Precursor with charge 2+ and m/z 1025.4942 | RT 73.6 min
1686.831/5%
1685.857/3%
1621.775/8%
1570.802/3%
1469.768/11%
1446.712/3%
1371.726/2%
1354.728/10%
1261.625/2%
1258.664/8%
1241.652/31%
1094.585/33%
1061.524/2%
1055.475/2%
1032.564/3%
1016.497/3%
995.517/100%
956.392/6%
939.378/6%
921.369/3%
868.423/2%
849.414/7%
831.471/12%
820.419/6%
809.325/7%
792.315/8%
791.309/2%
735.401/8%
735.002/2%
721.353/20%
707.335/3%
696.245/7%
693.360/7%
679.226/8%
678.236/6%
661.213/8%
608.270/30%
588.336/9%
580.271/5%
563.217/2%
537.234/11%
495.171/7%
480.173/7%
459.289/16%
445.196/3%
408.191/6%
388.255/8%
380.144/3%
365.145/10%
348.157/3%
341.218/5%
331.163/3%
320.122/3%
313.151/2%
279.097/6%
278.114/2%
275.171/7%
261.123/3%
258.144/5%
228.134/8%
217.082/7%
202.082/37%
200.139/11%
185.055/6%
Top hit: SNYDTDLFVPYFEAIQK [99%]
PTMs: none
Calculated monoisotopic mass: 2048.9731 Da
Mass error: +0.4 ppm
Cleavages seen: 13 of 16
Species: Homo sapiens
Order not shown by the fragments: S1-N2, P10-Y11, Q16-K17
Peaks accounted for:
995.517 → y8
202.082 → b2
1094.585 → y9
1241.652 → y10
608.270 → int. PYFEA
721.353 → int. PYFEAI
459.289 → y4
537.234 → int. PYFE
1469.768 → y12
1354.728 → y11
365.145 → b3
588.336 → y5
388.255 → y3
735.401 → y6
679.226 → b6-17
792.315 → b7-17
696.245 → b6
809.325 → b7
480.173 → b4
275.171 → y2
495.171 → int. YDTD
217.082 → int. DT
939.378 → b8-17
408.191 → int. PYF
279.097 → int. YD
678.236 → b6-18
956.392 → b8
185.055 → b2-17
258.144 → y2-17
261.123 → int. PY
1570.802 → y13
348.157 → int. FEA
380.144 → int. YDT
1016.497 → precursor-18^2+
1685.857 → y14
1055.475 → b9
278.114 → int. NY
791.309 → b7-18
563.217 → b5-18

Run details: Biological source: Homo sapiens. Steady-state SILAC comparison of autophagy-deficient (Atg5 knockout) and wild-type primary human fibroblasts. Heavy-labeled wild-type cells with vector were mixed 1:1 with unlabeled Atg5-/- cells from quiescent cultures, then fractionated and analyzed by LC-MS/MS. Spectra were acquired by HCD fragmentation.